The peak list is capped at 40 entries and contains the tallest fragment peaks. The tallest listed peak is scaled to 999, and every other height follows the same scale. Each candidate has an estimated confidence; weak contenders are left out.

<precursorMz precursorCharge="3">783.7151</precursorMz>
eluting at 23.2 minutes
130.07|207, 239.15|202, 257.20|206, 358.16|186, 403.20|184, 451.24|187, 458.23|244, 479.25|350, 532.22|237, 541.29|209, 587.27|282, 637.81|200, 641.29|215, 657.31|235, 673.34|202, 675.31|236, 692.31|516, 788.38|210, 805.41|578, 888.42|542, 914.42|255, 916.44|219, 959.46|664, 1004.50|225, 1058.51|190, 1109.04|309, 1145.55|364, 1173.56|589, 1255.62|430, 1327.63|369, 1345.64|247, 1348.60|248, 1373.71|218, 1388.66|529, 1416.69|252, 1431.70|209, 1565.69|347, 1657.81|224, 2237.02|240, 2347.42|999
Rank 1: EDLRSWTAVDTAAQISEQKSN
Est. probability: 0.99
Modifications: none
Chemical formula: C98H157N29O38
Calculated mass: 2348.1244 Da
Matched intensity: 51%
Backbone bonds with an ion: 11 of 20
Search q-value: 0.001
Protein: HLA class I histocompatibility antigen, alpha chain E (HLA-E, P13747)
Order not shown by the fragments: E1-L3, R4-T7, S16-S20
Ions assigned: 959.46 = b8; 1173.56 = b10; 805.41 = y7; 888.42 = b7; 692.31 = y6; 1327.63 = b12-H2O; 1145.55 = a10; 1109.04 = b20 2+; 587.27 = b10 2+; 1416.69 = b13; 1345.64 = b12; 458.23 = y4-H2O; 1004.50 = y9; 1657.81 = b15; 916.44 = y8-NH3; 788.38 = y7-NH3; 637.81 = b11 2+; 1058.51 = b9; 358.16 = b3

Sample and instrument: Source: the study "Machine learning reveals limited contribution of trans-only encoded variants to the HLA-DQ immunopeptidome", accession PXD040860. The sample material stems from Homo sapiens. Experimental condition: run type: fraction series; strain: IHW09052; material: HLA-homozygous B lymphoblastoid cells; medium: RPMI with 15% fetal bovine serum and sodium pyruvate; extract: HLA-DQ-bound peptides (SPVL3 antibody affinity eluate); fraction: RP-HPLC fraction 21. Keep in mind that nobody digested this sample with a protease before measuring it. Measured on TripleTOF 5600.